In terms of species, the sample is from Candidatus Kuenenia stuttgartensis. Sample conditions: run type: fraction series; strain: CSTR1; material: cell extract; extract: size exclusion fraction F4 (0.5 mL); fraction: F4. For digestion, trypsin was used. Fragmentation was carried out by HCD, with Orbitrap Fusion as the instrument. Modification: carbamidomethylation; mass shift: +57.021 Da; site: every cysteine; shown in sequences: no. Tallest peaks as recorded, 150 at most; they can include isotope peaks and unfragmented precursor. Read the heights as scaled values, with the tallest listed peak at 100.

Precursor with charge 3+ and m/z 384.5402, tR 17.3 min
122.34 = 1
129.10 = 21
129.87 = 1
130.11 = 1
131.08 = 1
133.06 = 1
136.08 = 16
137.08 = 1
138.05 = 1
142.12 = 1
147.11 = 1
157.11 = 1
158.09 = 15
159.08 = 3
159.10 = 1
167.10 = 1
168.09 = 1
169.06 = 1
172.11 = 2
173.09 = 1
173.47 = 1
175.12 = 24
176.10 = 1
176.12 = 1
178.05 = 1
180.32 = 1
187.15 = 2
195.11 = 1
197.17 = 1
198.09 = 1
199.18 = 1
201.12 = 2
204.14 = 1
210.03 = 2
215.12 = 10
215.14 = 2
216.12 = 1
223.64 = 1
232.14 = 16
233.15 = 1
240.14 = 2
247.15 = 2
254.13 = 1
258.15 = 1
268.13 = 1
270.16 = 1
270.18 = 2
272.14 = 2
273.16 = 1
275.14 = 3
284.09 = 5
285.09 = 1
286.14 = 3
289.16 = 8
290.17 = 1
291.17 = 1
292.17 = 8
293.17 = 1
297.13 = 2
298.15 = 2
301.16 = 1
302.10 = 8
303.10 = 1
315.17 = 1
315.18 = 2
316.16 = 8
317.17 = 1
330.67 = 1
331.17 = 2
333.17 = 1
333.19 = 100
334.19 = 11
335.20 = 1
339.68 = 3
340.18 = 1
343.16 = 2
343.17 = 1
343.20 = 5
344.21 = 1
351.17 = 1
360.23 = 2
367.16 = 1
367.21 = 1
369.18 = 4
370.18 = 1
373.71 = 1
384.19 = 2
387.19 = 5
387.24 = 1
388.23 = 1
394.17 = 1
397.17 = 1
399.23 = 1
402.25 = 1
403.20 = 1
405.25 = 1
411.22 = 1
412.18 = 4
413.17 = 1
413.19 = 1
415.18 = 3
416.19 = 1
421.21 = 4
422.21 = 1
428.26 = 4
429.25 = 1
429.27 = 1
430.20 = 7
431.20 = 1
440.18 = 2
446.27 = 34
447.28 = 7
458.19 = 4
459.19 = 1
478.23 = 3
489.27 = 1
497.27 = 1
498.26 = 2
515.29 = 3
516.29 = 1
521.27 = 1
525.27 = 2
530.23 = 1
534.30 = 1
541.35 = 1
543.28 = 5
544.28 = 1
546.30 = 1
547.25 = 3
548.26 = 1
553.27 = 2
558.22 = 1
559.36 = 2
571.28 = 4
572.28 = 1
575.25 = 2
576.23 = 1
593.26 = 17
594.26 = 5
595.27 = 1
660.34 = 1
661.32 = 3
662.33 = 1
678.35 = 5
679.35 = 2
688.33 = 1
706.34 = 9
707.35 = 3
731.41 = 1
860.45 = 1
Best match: YKEGDIITGR
Reliability: high, 98%
Modified residues: none | Elemental formula: C50H82N14O17 | Precursor error: +0.5 ppm | Matched intensity: 71% | Bonds covered: 8 of 9 | Precursor neutral mass: 1150.599 Da | Residues the ladder does not order: Y1-K2
Annotation:
y3: 333.19
y4: 446.27
y1: 175.12
b5: 593.26
y2: 232.14
imm Y: 136.08
y1-17: 158.09
y3+i: 334.19
y2-17: 215.12
b6: 706.34
y3-17: 316.16
b2: 292.17
internal EGD: 302.10
y4+i: 447.28
internal KEGD: 430.20
a6: 678.35
internal EGD-18: 284.09
b5+i: 594.26
b3: 421.21
y4-18: 428.26
b6+i: 707.35
internal TG: 159.08
internal GDI: 286.14
internal EGDI: 415.18
b2-17: 275.14
b4: 478.23
internal KE-18: 240.14
b5-18: 575.25
internal IT-28: 187.15
y3-18: 315.18
y5: 559.36
b5^2: 297.13
internal IT: 215.14
a6+i: 679.35
y4-17: 429.25
internal KE: 258.15
b3-18: 403.20
b6-18: 688.33
y1+i: 176.12
b2+i: 293.17
y3^2: 167.10
imm Y+i: 137.08
y2+i: 233.15
internal KEGD+i: 431.20
y7: 731.41
internal TG-28: 131.08
internal EGD+i: 303.10
y4^2: 223.64
y8: 860.45
b5-17: 576.23
b3+i: 422.21
y4-18+i: 429.27
internal KEG: 315.17
y3-17+i: 317.17
internal EGD-18+i: 285.09
internal GDII: 399.23
y1-18: 157.11
y1-17+i: 159.10
y3+2i: 335.20
y5-18: 541.35
b5+2i: 595.27
internal EGDI+i: 416.19
y2-17+i: 216.12